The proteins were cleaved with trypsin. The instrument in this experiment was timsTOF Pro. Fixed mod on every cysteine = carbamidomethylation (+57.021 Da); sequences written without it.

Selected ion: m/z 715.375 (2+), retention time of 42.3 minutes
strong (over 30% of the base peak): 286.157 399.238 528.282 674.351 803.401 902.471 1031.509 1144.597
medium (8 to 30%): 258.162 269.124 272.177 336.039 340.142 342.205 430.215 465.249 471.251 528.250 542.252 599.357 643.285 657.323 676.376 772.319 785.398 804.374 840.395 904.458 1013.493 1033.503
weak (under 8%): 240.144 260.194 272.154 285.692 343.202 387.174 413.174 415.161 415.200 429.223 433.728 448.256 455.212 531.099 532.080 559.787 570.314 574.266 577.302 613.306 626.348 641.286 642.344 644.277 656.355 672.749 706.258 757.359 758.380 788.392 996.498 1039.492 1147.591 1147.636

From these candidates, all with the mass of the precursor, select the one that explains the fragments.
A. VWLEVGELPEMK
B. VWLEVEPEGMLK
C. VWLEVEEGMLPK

The peptide is VWLEVEPEGMLK (B).

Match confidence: almost certain
Matched peaks: 902.471 = y(8); 286.157 = b(2); 674.351 = y(6); 1144.597 = y(10); 1031.509 = y(9); 803.401 = y(7); 399.238 = b(3); 528.282 = b(4); 342.205 = internal LEV; 258.162 = a(2); 785.398 = y(7)-H2O; 528.250 = internal PEGML; 1013.493 = y(9)-H2O; 657.323 = y(6)-NH3; 577.302 = y(5); 448.256 = y(4); 260.194 = y(2); 455.212 = internal EVEP; 656.355 = y(6)-H2O; 1039.492 = b(9)